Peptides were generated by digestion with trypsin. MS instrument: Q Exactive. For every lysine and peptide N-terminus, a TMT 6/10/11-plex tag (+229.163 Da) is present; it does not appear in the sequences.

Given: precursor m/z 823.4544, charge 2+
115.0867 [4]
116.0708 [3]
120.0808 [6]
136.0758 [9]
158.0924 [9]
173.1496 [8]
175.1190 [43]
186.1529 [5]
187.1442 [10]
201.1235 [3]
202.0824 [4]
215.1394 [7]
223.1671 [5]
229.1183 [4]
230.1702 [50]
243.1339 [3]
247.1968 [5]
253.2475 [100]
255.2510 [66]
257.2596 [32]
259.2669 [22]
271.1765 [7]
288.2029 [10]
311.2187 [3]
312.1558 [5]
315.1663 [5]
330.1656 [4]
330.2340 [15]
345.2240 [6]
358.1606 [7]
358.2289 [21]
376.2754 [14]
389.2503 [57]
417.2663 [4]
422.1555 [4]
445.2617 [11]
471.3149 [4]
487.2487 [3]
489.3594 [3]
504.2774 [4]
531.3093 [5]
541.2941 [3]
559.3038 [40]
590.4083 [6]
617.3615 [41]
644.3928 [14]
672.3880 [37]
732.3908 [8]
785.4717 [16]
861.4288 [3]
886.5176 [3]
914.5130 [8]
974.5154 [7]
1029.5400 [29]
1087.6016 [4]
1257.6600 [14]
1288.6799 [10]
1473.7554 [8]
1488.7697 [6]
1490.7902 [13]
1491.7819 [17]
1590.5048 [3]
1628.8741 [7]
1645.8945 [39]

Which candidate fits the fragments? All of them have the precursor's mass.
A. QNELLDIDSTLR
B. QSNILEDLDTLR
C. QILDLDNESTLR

Which one? B, QSNILEDLDTLR. Count of matched b and y ions: 6 for A, 18 for B and 7 for C.

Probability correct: 0.99
Identified fragments: y3 = 389.2503 | whole tag = 230.1702 | y1 = 175.1190 | y5 = 617.3615 | b3 = 559.3038 | p = 1645.8945 | b4 = 672.3880 | b7 = 1029.5400 | b1 = 358.2289 | b5 = 785.4717 | a1 = 330.2340 | b9 = 1257.6600 | a4 = 644.3928 | b2 = 445.2617 | int. TL-CO = 187.1442 | y2 = 288.2029 | y11 = 1288.6799 | y1-NH3 = 158.0924 | y6 = 732.3908 | b6 = 914.5130 | int. TL = 215.1394 | y2-NH3 = 271.1765 | int. LED = 358.1606 | y8 = 974.5154 | int. LDT-H2O = 312.1558 | int. SNI = 315.1663 | a3 = 531.3093 | int. SN = 202.0824 | y9 = 1087.6016 | int. DL = 229.1183 | a2 = 417.2663 | y4 = 504.2774 | int. LDT = 330.1656 | int. DL-CO = 201.1235 | int. LE = 243.1339 | b3-H2O = 541.2941 | y4-NH3 = 487.2487 | a6 = 886.5176 | y7 = 861.4288